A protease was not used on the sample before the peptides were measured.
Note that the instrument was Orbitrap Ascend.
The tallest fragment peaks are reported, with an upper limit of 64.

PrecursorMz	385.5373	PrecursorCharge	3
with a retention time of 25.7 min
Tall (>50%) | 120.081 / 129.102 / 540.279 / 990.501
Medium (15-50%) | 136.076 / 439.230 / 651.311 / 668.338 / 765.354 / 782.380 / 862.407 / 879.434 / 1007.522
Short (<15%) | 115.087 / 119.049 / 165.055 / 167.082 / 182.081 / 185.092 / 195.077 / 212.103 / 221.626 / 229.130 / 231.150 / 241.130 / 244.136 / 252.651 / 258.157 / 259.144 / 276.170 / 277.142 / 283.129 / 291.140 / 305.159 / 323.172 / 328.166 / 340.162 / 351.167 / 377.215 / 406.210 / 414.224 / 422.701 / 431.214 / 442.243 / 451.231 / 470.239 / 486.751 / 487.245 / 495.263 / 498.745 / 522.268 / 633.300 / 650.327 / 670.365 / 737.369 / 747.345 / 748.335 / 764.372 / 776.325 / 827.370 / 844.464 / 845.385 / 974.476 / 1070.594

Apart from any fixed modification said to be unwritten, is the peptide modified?
No reportable modification.

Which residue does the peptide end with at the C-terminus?
Tyrosine (Y).

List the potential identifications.
FKPNQTRTY, 99%

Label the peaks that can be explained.
120.081: immonium F
990.501: y(8)-NH3
540.279: y(4)
879.434: y(7)
651.311: y(5)-NH3
862.407: y(7)-NH3
1007.522: y(8)
782.380: y(6)
765.354: y(6)-NH3
439.230: y(3)
136.076: immonium Y
668.338: y(5)
212.103: internal PN
276.170: b(2)
470.239: b(4)-NH3
650.327: y(5)-H2O
182.081: y(1)
283.129: y(2)
495.263: y(8)-H2O^2+
244.136: b(4)^2+
259.144: b(2)-NH3
764.372: y(6)-H2O
522.268: y(4)-H2O
258.157: b(2)-H2O
431.214: y(7)-H2O^2+
340.162: internal PNQ

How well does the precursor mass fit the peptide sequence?
Calculated m/z 385.5366 implies an error of +1.8 ppm.